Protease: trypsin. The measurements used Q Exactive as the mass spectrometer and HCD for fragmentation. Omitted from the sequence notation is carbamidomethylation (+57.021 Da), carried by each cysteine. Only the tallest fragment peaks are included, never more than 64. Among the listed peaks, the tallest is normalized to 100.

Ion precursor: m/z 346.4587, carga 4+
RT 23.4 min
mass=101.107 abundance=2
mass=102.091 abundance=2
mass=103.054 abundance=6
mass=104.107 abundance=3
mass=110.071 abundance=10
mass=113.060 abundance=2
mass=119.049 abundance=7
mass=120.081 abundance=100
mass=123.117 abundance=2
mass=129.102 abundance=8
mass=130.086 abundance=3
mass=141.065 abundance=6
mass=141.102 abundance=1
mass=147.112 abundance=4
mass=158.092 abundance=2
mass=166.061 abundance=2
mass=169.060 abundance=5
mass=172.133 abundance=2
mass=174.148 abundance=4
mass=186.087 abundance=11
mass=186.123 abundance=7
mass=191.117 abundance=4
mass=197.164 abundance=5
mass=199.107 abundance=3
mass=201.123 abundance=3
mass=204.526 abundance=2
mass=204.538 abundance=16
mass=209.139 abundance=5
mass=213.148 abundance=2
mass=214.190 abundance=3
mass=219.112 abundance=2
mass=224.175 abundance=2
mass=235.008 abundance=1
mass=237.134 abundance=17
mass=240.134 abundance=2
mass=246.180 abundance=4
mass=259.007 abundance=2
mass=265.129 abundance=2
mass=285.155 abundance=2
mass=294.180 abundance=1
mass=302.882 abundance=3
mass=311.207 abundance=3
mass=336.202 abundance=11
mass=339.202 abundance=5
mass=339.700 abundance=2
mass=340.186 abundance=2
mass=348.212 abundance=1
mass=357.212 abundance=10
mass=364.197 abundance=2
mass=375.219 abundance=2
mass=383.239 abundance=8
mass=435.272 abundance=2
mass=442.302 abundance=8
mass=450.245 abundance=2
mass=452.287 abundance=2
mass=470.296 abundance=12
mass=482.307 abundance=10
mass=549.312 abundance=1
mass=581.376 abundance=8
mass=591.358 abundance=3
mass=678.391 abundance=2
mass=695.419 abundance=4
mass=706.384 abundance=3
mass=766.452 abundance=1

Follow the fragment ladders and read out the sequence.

The precursor ion (m/z 346.4587, charge 4+) has a neutral mass of 1381.806 Da.

y ladder (C-terminus first), start = water + proton (19.018):
y1 147.112: +128.094 = K
y2 246.180: +99.068 = V
y3 383.239: +137.059 = H
y4 482.307: +99.068 = V
y5 581.376: +99.069 = V
y6 695.419: +114.043 = N
y7 766.452: +71.033 = A
The last y ion falls 616.36 short of MH+, which corresponds to an unresolved gap

b fragments, read from the N-terminus, starting with one proton (1.007):
b(n) 357.212: +356.205 = an unresolved gap
b(n) 470.296: +113.084 = L/I

Given the precursor mass, the b ion at 470.296 and the y ion at 766.452 break bonds that are 147.07 apart: F

The steps fix <gap 356.205>LFANVVHVK, where a mass stands for residues that they leave open. L is written for L/I.

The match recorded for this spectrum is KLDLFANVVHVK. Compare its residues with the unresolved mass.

356.205 = KLD (calculated 356.206)
Calculated mass 1381.808 Da; observed 1381.806 Da.

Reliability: 99%
Ion assignments: a1 101.107, H immonium 110.071, F immonium 120.081, y1-H2O 129.102, y1-NH3 130.086, y1 147.112, int AN-CO 158.092, int AN 186.087, int FA-CO 191.117, int VH-CO 209.139, a2 214.190, int FA 219.112, b2-H2O 224.175, int VH 237.134, y2 246.180, int ANV 285.155, int VVH 336.202, b3-H2O 339.202, y6-NH3++ 339.700, b3-NH3 340.186, y6++ 348.212, b3 357.212, y7-NH3++ 375.219, y3 383.239, int VVHV 435.272, a4 442.302, int NVVH 450.245, b4-H2O 452.287, b4 470.296, y4 482.307, y5 581.376, y6-NH3 678.391, y6 695.419, y7 766.452